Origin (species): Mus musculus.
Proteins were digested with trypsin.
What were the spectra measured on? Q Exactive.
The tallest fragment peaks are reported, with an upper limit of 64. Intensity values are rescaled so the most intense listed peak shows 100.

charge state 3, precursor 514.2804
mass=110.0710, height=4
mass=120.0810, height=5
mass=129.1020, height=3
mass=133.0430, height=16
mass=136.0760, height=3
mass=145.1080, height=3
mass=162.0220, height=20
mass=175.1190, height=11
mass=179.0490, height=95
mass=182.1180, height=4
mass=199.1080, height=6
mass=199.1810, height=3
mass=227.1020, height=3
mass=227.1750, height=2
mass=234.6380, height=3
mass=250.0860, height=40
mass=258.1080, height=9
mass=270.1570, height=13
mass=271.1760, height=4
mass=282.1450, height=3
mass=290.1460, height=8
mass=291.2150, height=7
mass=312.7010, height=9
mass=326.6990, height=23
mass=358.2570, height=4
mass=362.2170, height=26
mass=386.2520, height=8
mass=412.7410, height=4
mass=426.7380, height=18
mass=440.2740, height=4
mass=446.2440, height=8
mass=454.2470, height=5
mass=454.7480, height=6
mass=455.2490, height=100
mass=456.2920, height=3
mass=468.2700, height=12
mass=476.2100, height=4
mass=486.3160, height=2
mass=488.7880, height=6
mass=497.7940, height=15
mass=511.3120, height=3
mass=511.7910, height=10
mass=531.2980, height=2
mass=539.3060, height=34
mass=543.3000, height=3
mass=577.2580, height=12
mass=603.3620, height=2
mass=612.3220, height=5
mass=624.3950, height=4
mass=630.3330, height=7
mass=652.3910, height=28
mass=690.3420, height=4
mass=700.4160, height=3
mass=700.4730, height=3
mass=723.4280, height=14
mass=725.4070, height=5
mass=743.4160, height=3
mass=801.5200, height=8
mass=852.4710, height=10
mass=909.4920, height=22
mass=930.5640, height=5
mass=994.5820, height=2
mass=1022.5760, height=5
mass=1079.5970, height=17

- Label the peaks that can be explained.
  y1 (179.05), y2 (250.09), b3 (468.27), b3^2+ (234.64), b4 (539.31), b4^2+ (270.16), b5 (652.39), b5^2+ (326.70), b6 (723.43), b6^2+ (362.22), b7 (852.47), b7^2+ (426.74), b8 (909.49), b8^2+ (455.25), b9 (1022.58), b9^2+ (511.79), b10 (1079.60), b8-H2O^2+ (446.24), b10-H2O^2+ (531.30), a3 (440.27), a4 (511.31), a5 (624.40), a9 (994.58), internal AEG (258.11), H immonium (110.07), C(cam) immonium (133.04), cleaved tag (145.11)

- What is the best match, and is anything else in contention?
  [iTRAQ4plex]-VSHALAEGLGVIAC[Carbamidomethyl] [confident]